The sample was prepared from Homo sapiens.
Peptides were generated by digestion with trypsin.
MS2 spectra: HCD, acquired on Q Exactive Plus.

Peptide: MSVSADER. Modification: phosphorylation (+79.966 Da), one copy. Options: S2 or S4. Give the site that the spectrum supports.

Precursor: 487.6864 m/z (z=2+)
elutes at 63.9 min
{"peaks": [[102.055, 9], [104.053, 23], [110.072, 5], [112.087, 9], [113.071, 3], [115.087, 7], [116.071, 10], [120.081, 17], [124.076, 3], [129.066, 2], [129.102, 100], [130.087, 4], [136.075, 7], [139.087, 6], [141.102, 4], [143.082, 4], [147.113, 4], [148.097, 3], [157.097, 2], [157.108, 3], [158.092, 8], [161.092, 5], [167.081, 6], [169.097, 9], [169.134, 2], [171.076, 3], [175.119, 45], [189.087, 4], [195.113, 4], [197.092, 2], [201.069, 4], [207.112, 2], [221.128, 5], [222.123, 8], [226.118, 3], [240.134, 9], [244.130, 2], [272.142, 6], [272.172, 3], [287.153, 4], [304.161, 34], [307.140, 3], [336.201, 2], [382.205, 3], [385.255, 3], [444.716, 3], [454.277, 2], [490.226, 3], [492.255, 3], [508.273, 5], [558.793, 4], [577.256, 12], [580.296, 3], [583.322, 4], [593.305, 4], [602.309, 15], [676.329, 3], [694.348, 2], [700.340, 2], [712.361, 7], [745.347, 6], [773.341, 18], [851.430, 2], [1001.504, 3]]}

Modified at S2: MS[Phospho]VSADER. Judged by y5 at 577.256 and y6 at 676.329, the fit is to S2 and not to S4.

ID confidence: 99%
Annotation: 102.06: E immonium | 104.05: M immonium | 112.09: R-NH3 immonium | 157.11: y1-H2O | 158.09: y1-NH3 | 175.12: y1 | 201.07: b2-H3PO4 | 304.16: y2 | 490.23: y4 | 577.26: y5 | 676.33: y6 | 745.35: y7-H3PO4